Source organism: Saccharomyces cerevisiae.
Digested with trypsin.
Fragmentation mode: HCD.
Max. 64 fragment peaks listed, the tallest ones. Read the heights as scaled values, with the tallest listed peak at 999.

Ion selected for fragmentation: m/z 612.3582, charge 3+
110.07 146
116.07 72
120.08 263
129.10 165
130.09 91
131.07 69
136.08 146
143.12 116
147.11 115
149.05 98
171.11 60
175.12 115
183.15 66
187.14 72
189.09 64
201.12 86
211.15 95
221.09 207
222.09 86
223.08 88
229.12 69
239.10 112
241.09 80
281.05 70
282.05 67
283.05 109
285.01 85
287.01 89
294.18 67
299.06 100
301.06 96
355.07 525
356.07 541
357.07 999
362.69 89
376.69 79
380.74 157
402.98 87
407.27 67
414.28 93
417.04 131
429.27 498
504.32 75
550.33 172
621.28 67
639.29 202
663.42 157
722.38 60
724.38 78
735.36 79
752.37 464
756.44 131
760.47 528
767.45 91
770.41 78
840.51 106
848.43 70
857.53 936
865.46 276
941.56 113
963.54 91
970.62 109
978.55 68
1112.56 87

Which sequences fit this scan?
1) ATHNSQLLLPPLVLYR: very strong

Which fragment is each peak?
y7 (857.53) | y6 (760.47) | y7²⁺ (429.27) | b7 (752.37) | b8 (865.46) | b6 (639.29) | y4 (550.33) | y6²⁺ (380.74) | y5 (663.42) | Y immonium (136.08) | H immonium (110.07) | y1 (175.12) | y8 (970.62) | y7-NH3 (840.51) | internal LP (211.15) | b7²⁺ (376.69) | a7 (724.38) | b8-NH3 (848.43) | b9 (978.55) | b6-H2O (621.28) | internal PPLV (407.27) | internal LP-CO (183.15)

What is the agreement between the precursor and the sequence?
Using the theoretical m/z of 612.3561, one obtains an error of +3.4 ppm.

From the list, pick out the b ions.
b6, b7, b8 and b9.

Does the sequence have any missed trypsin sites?
Zero.